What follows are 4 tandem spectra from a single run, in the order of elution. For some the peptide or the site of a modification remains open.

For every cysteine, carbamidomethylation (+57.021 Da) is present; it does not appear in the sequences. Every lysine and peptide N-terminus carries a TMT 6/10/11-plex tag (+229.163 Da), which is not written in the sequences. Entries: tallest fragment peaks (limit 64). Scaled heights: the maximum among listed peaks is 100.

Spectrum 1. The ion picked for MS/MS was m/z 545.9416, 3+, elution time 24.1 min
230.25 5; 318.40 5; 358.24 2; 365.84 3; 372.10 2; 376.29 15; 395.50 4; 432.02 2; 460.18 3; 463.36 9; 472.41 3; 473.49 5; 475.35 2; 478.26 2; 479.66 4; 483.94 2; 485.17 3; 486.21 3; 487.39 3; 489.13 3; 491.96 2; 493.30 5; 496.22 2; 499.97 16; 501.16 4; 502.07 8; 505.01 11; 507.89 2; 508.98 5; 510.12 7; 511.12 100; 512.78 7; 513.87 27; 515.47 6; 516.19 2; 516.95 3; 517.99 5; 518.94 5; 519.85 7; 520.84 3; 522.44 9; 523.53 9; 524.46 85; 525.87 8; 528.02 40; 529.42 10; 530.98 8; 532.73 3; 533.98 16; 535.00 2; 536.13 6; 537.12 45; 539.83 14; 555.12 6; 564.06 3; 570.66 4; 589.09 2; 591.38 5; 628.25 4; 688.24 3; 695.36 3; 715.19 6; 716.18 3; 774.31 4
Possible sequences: unknown

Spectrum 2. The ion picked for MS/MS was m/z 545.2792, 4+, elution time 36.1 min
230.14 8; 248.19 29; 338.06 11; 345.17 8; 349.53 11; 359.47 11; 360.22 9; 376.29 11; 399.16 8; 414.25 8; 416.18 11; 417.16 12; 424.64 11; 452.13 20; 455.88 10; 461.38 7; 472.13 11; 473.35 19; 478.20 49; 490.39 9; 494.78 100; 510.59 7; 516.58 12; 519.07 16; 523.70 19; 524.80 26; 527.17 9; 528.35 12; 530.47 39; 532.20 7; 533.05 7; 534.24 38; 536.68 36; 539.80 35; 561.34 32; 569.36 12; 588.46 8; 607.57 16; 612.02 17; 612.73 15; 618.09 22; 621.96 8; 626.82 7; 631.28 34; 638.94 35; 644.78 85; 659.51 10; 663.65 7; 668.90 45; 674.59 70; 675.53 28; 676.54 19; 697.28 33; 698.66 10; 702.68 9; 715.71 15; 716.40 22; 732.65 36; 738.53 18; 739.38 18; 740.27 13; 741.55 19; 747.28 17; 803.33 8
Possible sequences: no peptide assigned

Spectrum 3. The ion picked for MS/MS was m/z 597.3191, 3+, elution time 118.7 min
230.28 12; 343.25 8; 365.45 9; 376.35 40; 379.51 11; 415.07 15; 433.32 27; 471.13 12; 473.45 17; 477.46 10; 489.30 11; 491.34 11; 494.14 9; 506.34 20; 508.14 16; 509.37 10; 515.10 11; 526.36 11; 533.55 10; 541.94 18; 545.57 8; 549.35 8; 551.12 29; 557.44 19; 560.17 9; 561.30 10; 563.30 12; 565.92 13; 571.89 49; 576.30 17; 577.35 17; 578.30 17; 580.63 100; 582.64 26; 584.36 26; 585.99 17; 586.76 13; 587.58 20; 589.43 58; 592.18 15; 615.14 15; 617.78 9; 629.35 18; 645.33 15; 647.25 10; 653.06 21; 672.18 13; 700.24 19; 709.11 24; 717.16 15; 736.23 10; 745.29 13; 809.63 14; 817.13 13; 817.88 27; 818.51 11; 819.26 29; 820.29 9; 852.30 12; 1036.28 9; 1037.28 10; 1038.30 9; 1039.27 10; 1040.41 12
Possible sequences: unidentified

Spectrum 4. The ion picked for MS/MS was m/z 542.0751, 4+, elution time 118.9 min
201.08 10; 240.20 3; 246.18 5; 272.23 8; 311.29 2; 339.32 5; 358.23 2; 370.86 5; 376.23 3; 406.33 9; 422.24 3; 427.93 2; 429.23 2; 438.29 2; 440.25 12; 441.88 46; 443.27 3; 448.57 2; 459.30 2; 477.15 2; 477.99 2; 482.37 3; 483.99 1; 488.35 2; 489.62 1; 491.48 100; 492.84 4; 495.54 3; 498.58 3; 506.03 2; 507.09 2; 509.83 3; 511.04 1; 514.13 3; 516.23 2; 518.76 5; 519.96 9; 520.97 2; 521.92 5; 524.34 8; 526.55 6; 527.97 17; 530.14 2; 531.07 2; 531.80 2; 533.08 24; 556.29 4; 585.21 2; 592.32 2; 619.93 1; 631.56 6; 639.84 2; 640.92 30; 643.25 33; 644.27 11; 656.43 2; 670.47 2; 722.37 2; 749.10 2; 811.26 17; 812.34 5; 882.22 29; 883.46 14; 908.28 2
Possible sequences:
  RLGIGGAQELSLRPLEAR (0.55)
Ion assignments:
246.18: y2+ +AR
592.32: y10++
749.10: y14++
640.92: b16+++
482.37: b2-NH3+
527.97: y9++ or b13+++

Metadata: The sample was prepared from Homo sapiens. Recorded for this sample: run type: fraction series; material: hiPSC-derived pancreatic endocrine cells and adult pancreatic islets (mixed in TMT pool); extract: basic pH reversed-phase peptide fraction. Protease: trypsin. These are CID spectra acquired on Orbitrap Fusion. MS2 resolution: low (0.5 m/z tolerance).